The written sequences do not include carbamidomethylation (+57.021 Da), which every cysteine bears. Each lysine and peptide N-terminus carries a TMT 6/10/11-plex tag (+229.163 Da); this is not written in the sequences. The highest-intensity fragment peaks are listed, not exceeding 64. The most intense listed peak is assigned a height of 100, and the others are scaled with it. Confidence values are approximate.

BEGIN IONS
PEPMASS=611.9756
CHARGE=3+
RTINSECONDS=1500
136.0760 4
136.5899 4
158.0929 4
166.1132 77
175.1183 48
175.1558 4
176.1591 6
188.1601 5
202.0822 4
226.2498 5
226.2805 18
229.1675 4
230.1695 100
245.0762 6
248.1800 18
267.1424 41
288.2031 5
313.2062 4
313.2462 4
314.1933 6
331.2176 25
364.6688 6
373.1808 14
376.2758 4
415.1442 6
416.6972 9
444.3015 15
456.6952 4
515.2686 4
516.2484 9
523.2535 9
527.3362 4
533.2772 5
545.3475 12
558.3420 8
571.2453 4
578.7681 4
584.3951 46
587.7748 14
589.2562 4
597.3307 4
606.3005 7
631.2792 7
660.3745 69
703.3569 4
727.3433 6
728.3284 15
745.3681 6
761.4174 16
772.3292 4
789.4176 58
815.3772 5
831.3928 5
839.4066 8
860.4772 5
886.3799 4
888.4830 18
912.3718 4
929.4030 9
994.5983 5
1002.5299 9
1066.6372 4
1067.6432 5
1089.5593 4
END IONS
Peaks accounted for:
m/z 175.1183: y1 +R
m/z 166.1132: y2²⁺ +R
m/z 533.2772: y4 +SD
m/z 267.1424: y4²⁺
m/z 373.1808: y6²⁺ +PD
m/z 416.6972: y7²⁺ +S
m/z 523.2535: y9²⁺ +VN
m/z 587.7748: y10²⁺ +E
m/z 331.2176: b1 +T
m/z 444.3015: b2 +L
m/z 545.3475: b3 +T
m/z 660.3745: b4 +D
m/z 789.4176: b5 +E
m/z 888.4830: b6 +V
m/z 1002.5299: b7 +N
m/z 1089.5593: b8 +S
m/z 158.0929: y1-NH3
m/z 313.2062: y2-H2O
m/z 314.1933: y2-NH3
m/z 515.2686: y4-H2O
m/z 516.2484: y4-NH3
m/z 631.2792: y5-NH3
m/z 727.3433: y6-H2O
m/z 728.3284: y6-NH3
m/z 364.6688: y6-NH3²⁺
m/z 929.4030: y8-NH3
m/z 578.7681: y10-H2O²⁺
m/z 527.3362: b3-H2O
m/z 761.4174: a5
m/z 606.3005: precursor-NH3³⁺
m/z 202.0822: internal NS
m/z 245.0762: internal DE
m/z 415.1442: internal PDSD
m/z 571.2453: internal PDSDR
m/z 230.1695: whole tag
Assignment: TLTDEVNSPDSDRR, probability 99%
PTMs: only the fixed ones | Formula: C71[13C]4H125N22[15N]O30 | Monoisotopic mass: 1832.9067 Da | Bonds covered: 11 of 13 | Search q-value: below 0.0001 | Order not shown by the fragments: P9-D10, S11-D12

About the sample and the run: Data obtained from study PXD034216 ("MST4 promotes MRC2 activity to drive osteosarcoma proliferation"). The sample was taken from Homo sapiens. Sample conditions: strain: SaOS-2; material: osteosarcoma cells; tmt mix: MST4 overexpression and empty vector control, three replicates each. The enzyme used for digestion was trypsin. Instrument and fragmentation method: Orbitrap Fusion, HCD.